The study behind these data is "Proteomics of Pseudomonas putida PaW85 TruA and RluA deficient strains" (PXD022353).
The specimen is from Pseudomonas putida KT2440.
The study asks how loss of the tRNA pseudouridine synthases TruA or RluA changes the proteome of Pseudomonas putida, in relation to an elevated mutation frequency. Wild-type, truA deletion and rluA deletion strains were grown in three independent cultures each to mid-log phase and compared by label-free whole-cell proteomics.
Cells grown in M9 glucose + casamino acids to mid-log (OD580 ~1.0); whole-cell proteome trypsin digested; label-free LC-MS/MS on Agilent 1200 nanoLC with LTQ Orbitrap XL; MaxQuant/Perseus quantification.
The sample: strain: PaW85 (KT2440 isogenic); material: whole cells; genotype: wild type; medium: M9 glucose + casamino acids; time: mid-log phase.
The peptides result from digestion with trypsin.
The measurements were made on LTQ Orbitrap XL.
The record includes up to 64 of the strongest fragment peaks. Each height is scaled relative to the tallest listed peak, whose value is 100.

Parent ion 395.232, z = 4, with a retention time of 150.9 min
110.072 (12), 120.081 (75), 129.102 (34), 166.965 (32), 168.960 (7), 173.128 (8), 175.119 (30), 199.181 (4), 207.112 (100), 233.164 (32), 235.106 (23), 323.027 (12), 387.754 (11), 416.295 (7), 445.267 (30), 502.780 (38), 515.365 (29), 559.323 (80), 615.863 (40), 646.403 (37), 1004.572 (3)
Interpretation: LSFILDDKMVIKR [0.99]
Modified residues: none
Chemical formula: C72H124N18O19S
Explained intensity: 79%
Protein's organism: Pseudomonas putida
Residues the ladder does not order: L1-F3, I11-K12
Peak identities: imm(F) 120.081 | a2 173.128 | y1 175.119 | int(SF-CO) 207.112 | int(SF) 235.106 | y6++ 387.754 | y3 416.295 | y7++ 445.267 | y8++ 502.780 | y4 515.365 | y9++ 559.323 | y10++ 615.863 | y5 646.403